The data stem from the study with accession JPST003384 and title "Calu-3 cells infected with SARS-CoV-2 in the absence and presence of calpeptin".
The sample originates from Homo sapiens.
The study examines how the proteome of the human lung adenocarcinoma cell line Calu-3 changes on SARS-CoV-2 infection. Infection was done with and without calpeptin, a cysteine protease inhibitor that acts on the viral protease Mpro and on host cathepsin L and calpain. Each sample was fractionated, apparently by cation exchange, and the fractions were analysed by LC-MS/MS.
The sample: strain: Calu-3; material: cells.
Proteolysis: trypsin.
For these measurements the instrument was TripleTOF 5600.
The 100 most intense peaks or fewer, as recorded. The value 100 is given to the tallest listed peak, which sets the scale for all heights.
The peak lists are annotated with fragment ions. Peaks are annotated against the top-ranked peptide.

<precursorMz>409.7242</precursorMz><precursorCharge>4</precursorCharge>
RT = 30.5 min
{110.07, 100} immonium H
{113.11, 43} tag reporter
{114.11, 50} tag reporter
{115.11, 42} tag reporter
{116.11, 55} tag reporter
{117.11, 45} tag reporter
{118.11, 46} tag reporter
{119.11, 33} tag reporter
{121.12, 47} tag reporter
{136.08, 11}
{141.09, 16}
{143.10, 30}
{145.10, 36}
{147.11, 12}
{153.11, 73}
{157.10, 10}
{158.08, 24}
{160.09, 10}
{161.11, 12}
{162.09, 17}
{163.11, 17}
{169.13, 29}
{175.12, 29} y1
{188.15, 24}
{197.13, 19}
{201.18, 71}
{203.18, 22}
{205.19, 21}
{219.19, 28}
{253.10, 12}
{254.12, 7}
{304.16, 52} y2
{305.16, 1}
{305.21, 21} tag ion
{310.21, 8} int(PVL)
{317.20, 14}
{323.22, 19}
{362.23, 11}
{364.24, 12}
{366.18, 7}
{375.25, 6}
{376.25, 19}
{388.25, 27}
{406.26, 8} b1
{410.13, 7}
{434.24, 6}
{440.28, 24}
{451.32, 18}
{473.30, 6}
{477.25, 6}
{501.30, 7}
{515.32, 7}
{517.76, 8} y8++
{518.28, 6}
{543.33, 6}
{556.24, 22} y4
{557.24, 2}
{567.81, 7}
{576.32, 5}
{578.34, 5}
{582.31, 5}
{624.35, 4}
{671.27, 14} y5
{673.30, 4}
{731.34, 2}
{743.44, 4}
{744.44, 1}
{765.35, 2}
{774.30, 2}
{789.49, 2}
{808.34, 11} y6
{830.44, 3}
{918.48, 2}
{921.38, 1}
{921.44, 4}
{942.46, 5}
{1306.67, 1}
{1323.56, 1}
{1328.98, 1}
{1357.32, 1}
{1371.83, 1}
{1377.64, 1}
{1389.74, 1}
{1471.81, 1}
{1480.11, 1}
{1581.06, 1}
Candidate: [+304.2054]-TPVLLHDHDER (99%)
Mods: an iTRAQ 8-plex tag on the N-terminus
Chemical formula: C64[13C]7H114N21[15N]O22
Calculated mass: 1634.8683 Da
Precursor error: -0.4 ppm
Intensity explained: 45%
Species: Homo sapiens
Precursor neutral mass: 1634.868 Da
Order not shown by the fragments: P2-V3, H8-D9